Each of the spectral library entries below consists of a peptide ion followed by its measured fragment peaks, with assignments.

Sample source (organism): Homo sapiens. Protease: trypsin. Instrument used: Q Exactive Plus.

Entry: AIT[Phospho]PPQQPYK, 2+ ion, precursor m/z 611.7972
[857.449]=999 <y7+>
[760.397]=811 <y6+>
[157.133]=451 <a2+>
[470.746]=375 <y8-H3PO4++>
[429.228]=356 <y7++>
[181.096]=265
[268.165]=261 <b3-H3PO4+>
[407.229]=255 <y3+>
[153.102]=222
[885.443]=211
[940.487]=194 <y8-H3PO4+>
[814.403]=189
[185.128]=187 <b2+>
[278.149]=166
[451.230]=153 <int. PPQQ>
[720.313]=144
[366.141]=128 <b3+>
[129.102]=127 <y1-H2O+>
[718.393]=126 <b7-H3PO4+>
[147.113]=110 <y1+>
[663.348]=109 <y5+>
[700.335]=105
[970.531]=104
[833.399]=102
[461.209]=100
[346.183]=93
[354.176]=90 <int. PQQ>
[226.119]=85 <int. PQ>
[233.127]=77
[534.266]=75
[197.128]=75
[646.319]=74 <y5-NH3+>
[380.702]=74 <y6++>
[518.262]=73 <y4-NH3+>
[355.069]=73
[130.085]=69 <y1-NH3+>
[175.118]=68
[423.233]=64
[136.067]=56
[183.076]=51
[325.654]=37
[310.175]=34 <y2+>
[323.171]=31 <int. PPQ>
[120.081]=28
[199.071]=28
[384.704]=26
[154.026]=26
[276.664]=26
[217.083]=21
[323.100]=20
[312.049]=20
[159.077]=17
Assignment confidence: firm

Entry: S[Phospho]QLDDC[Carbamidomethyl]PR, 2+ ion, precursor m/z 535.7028
[662.255]=999 <y5+>
[136.062]=764
[437.747]=732
[775.339]=662 <y6+>
[594.374]=472
[432.202]=413 <y3+>
[299.062]=341
[463.686]=338
[198.087]=325 <b2-H3PO4+>
[311.171]=320 <b3-H3PO4+>
[547.228]=318 <y4+>
[129.103]=314
[175.118]=275 <y1+>
[794.398]=269
[294.144]=263
[272.169]=254 <y2+>
[416.246]=254
[429.225]=223
[497.319]=215
[297.690]=213
[372.224]=195
[152.057]=192
[167.079]=191
[264.134]=176
[181.060]=167
[478.218]=163
[518.271]=157
[466.276]=151
[277.118]=147
[486.718]=144 <precursor-H3PO4++>
[369.225]=142
[260.091]=141
[281.124]=137
[483.258]=130
[255.145]=127 <y2-NH3+>
[332.199]=121
[239.094]=120
[379.102]=112
[400.266]=112
[184.108]=109
[415.037]=108
[170.092]=106
[226.118]=98
[290.664]=98
[127.087]=91
[407.731]=64
[330.059]=60
[141.102]=60
[208.109]=59
[312.050]=59
[139.086]=54
[266.150]=50
[344.975]=46
[164.057]=43
[147.113]=42
[296.065]=42 <b2+>
Assignment confidence: firm

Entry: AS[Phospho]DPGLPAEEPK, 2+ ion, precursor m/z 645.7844
[670.339]=999 <y6+>
[937.497]=308 <y9+>
[427.181]=199 <int. PAEE>
[136.062]=198
[367.124]=195
[523.251]=186 <b6-H3PO4+>
[244.165]=170 <y2+>
[256.092]=158 <b3-H3PO4+>
[469.251]=145 <y9++>
[840.442]=122 <y8+>
[155.081]=115 <int. PG>
[184.108]=79
[268.164]=75 <int. PGL>
[783.420]=62 <y7+>
[355.195]=61 <y3-H2O+>
[310.102]=60
[495.258]=58
[298.139]=52 <int. PAE>
[410.165]=52 <b5-H3PO4+>
[330.059]=42
[129.102]=38 <y1-H2O+>
[226.154]=36 <y2-H2O+>
[240.170]=31
[152.057]=30
[141.066]=29 <b2-H3PO4+>
[169.097]=29 <int. PA>
[213.049]=27
[147.113]=25 <y1+>
[185.056]=22
[175.118]=15
[259.092]=14 <int. EE>
[200.138]=12
[167.082]=10
Assignment confidence: firm

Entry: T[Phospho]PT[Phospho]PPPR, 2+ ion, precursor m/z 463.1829
[466.277]=999 <y4+>
[360.028]=451
[365.205]=449
[343.684]=441
[264.134]=335
[136.065]=285
[369.224]=183 <y3+>
[233.642]=165 <y4++>
[181.097]=158 <b2-H3PO4+>
[153.102]=148
[549.313]=144 <y5-H3PO4+>
[577.310]=141
[129.102]=122
[175.119]=114 <y1+>
[414.191]=111 <precursor-H3PO4++>
[430.088]=96
[362.110]=84 <b3-H3PO4+>
[220.107]=81
[272.170]=78 <y2+>
[372.675]=69 <y6++>
[246.123]=69
[236.139]=66
[279.073]=60 <b2+>
[167.055]=46
[356.693]=30
[275.160]=28 <y5-H3PO4++>
[207.113]=27
[252.071]=26
[342.017]=22
[186.123]=21
[147.113]=21
[215.139]=21
[299.061]=20
[314.659]=19
[244.164]=19
[199.107]=19
[209.092]=18
[201.123]=18
[149.045]=17
[255.144]=16 <y2-NH3+>
[120.081]=15
[223.063]=15
[225.043]=15
[154.027]=14 <a1+>
[173.092]=13
[139.087]=11
Assignment confidence: firm